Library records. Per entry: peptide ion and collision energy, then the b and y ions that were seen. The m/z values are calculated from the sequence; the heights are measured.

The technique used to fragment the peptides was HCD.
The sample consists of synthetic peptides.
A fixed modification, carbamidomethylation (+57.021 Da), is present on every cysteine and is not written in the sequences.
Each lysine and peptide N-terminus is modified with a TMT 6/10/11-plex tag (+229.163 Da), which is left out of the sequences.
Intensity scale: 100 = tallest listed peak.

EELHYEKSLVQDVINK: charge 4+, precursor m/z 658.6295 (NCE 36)
369.70  19 [b4^2]; 376.28  71 [y1]; 463.26  10 [b7^3]; 488.26  10 [b2]; 490.32  76 [y2]
492.27  29 [b8^3]; 515.76  10 [b6^2]; 529.96  33 [b9^3]; 562.99  29 [b10^3]; 601.34  24 [b3]
603.40  52 [y3]; 605.67  10 [b11^3]; 644.02  100 [b12^3]; 694.38  10 [b7^2]; 737.90  14 [b8^2]
738.40  14 [b4]; 758.44  5 [y15^3]; 794.44  19 [b9^2]; 817.50  19 [y5]; 843.98  19 [b10^2]
908.01  52 [b11^2]; 945.56  10 [y6]; 947.56  5 [y12^2]; 965.52  38 [b12^2]; 1015.05  5 [b13^2]
1016.09  5 [y13^2]

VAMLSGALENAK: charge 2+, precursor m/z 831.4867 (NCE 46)
329.24  77 [b1]; 376.28  29 [y1]; 400.28  100 [b2]; 447.31  17 [y2]; 531.32  59 [b3]
561.36  12 [y3]; 644.40  19 [b4]; 690.40  6 [y4]; 731.43  13 [b5]; 788.45  19 [b6]
803.48  4 [y5]; 859.49  13 [b7]; 874.52  1 [y6]; 931.54  2 [y7]; 972.57  3 [b8]
1018.57  3 [y8]; 1101.62  2 [b9]; 1131.66  1 [y9]

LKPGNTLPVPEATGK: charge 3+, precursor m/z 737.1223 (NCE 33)
343.25  2 [b1]; 350.76  5 [b2^2]; 376.28  4 [y1]; 416.24  32 [y6^2]; 433.30  12 [y2]
484.82  9 [b5^2]; 514.30  2 [y8^2]; 534.34  15 [y3]; 535.34  54 [b6^2]; 591.88  100 [b7^2]
605.38  20 [y4]; 640.41  14 [b8^2]; 689.94  32 [b9^2]; 700.51  9 [b2]; 734.42  7 [y5]
802.99  1 [b11^2]; 831.48  59 [y6]; 930.55  3 [y7]; 968.63  2 [b5]; 1027.60  21 [y8]
1069.68  4 [b6]; 1182.76  8 [b7]; 1378.88  3 [b9]

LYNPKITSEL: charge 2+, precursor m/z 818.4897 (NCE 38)
261.14  1 [y2]; 343.25  100 [b1]; 449.22  1 [y4]; 506.32  59 [b2]; 508.81  1 [y7^2]
537.84  84 [b5^2]; 594.38  57 [b6^2]; 620.36  84 [b3]; 644.91  45 [b7^2]; 688.42  28 [b8^2]
717.41  5 [b4]; 752.94  49 [b9^2]; 919.57  15 [y6]; 1016.62  65 [y7]; 1074.67  3 [b5]
1130.66  19 [y8]; 1293.73  23 [y9]

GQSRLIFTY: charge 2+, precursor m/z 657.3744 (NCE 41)
182.08  40 [y1]; 283.13  43 [y2]; 287.19  19 [b1]; 329.70  100 [b4^2]; 386.24  21 [b5^2]
415.25  53 [b2]; 430.20  2 [y3]; 442.78  30 [b6^2]; 450.25  2 [y7^2]; 516.31  21 [b7^2]
566.84  11 [b8^2]; 658.38  34 [b4]; 771.47  6 [b5]; 812.47  6 [y6]; 884.55  6 [b6]
899.50  11 [y7]; 1027.56  6 [y8]

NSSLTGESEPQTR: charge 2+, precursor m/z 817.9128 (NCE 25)
175.12  14 [y1]; 276.17  2 [y2]; 344.21  21 [b1]; 431.25  11 [b2]; 501.28  100 [y4]
518.28  9 [b3]; 630.32  5 [y5]; 631.36  18 [b4]; 717.35  27 [y6]; 732.41  15 [b5]
903.42  9 [y8]; 918.47  23 [b7]; 1004.46  9 [y9]; 1005.51  10 [b8]; 1117.55  5 [y10]
1134.55  48 [b9]; 1204.58  6 [y11]

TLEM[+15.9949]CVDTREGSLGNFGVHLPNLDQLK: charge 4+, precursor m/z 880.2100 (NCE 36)
331.22  3 [b1]; 376.28  28 [y1]; 444.30  2 [b2]; 489.36  11 [y2]; 528.82  13 [y7^2]
573.34  6 [b3]; 585.36  3 [y8^2]; 617.42  18 [y3]; 653.89  4 [y9^2]; 676.33  1 [b9^2]
720.38  2 [b4]; 732.45  15 [y4]; 740.85  1 [b10^2]; 769.36  4 [b11^2]; 783.71  12 [b19^3]
805.47  2 [y12^2]; 808.78  2 [y20^3]; 821.41  3 [b20^3]; 845.53  8 [y5]; 869.42  3 [b13^2]
897.93  3 [b14^2]; 954.95  13 [b15^2]; 959.57  8 [y6]; 979.48  1 [b6]; 982.50  3 [y24^3]
1025.51  24 [y25^3]; 1028.49  3 [b16^2]; 1056.63  100 [y7]; 1057.00  28 [b17^2]; 1094.51  13 [b7]
1106.53  36 [b18^2]; 1169.71  10 [y8]; 1175.06  5 [b19^2]; 1231.60  3 [b20^2]